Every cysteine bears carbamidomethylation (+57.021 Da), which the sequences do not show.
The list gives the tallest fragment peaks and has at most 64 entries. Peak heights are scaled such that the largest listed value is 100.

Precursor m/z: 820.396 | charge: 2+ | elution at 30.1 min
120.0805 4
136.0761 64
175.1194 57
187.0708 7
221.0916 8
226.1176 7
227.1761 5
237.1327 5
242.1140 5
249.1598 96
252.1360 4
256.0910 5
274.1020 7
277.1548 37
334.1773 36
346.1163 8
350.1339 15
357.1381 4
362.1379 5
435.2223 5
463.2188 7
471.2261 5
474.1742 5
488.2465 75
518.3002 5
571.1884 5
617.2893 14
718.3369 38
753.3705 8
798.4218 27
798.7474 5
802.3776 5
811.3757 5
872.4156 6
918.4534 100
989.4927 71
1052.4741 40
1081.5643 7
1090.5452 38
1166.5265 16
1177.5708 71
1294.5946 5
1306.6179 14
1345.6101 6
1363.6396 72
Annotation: immonium Y 136.0761, y1 175.1194, int. GE 187.0708, int. YG 221.0916, a2 249.1598, int. GES-H2O 256.0910, int. GES 274.1020, b2 277.1548, b3 334.1773, int. YGE 350.1339, a4 435.2223, b4 463.2188, y4 488.2465, y5 617.2893, y6 718.3369, y8 918.4534, y9 989.4927, y10 1090.5452, y11 1177.5708, y12 1306.6179, y13 1363.6396
Top hit: LYGESTAVTTEPTDR (confident, 99%)
Chemical formula: C69H110N18O28
Monoisotopic mass: 1638.7737 Da
Share of listed intensity explained: 81%
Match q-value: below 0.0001
Source protein: Esterase (FRAAL3585, Q0RJT2)
Residues: 157-171
Order not shown by the fragments: L1-Y2, V8-T9, P12-D14

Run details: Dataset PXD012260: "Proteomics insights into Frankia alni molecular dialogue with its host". Sample organism: Frankia alni ACN14a. The sample: strain: ACN14a. Peptides were generated by digestion with trypsin. Instrument for these spectra: Q Exactive.